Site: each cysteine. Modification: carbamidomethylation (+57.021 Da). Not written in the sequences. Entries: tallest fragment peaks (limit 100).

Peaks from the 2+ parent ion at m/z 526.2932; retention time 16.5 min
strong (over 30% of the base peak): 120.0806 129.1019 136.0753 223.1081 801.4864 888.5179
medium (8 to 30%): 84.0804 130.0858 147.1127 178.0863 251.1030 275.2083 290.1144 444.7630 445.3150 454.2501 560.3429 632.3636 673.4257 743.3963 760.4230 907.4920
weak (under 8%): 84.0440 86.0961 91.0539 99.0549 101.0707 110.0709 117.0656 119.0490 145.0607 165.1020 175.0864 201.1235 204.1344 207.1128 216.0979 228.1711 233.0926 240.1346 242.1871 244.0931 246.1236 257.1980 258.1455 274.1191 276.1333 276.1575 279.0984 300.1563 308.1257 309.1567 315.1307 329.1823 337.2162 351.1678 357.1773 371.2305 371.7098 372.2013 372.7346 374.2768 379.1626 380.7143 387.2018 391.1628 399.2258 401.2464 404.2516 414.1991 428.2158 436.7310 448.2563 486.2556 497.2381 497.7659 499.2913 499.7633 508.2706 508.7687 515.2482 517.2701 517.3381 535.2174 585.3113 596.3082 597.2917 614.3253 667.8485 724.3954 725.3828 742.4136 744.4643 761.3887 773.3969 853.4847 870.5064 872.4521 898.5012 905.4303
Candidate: YSGAIDAVKK
Reliability: 99%
Modified residues: none
Formula: C47H78N12O15
Cleavages seen: 9 of 9
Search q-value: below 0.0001
Taxon: Pisum sativum
Residues the ladder does not order: none
Explained peaks: 84.08 = imm K-NH3, 86.10 = imm L/I, 129.10 = y1-H2O+, 130.09 = y1-NH3+, 136.08 = imm Y, 147.11 = y1+, 216.10 = internal SGA, 223.11 = a2+, 228.17 = internal VK, 233.09 = b2-H2O+, 251.10 = b2+, 257.20 = y2-H2O+, 275.21 = y2+, 290.11 = b3-H2O+, 300.16 = internal AID, 308.13 = b3+, 329.18 = internal SGAI, 337.22 = y6++, 351.17 = a4+, 357.18 = internal GAID, 372.73 = y7++, 374.28 = y3+, 379.16 = b4+, 399.23 = internal IDAV, 401.25 = y8++, 444.76 = y9++, 445.32 = y4+, 560.34 = y5+, 673.43 = y6+, 744.46 = y7+, 801.49 = y8+, 870.51 = y9-H2O+, 888.52 = y9+
Apparently also in the isolation window: GSFQDLKEK (2+, m/z 526.27): 145.06 = b2+, 276.16 = y2+, 404.25 = y3+, 517.34 = y4+, 535.22 = b5+, 632.36 = y5+, 760.42 = y6+, 907.49 = y7+

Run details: Sample organism: Lathyrus oleraceus. Recorded for this sample: material: chloroplast membrane fraction; extract: sucrose gradient membrane fraction, in-gel tryptic digest. Digestion was done with trypsin. Which instrument? Orbitrap Eclipse.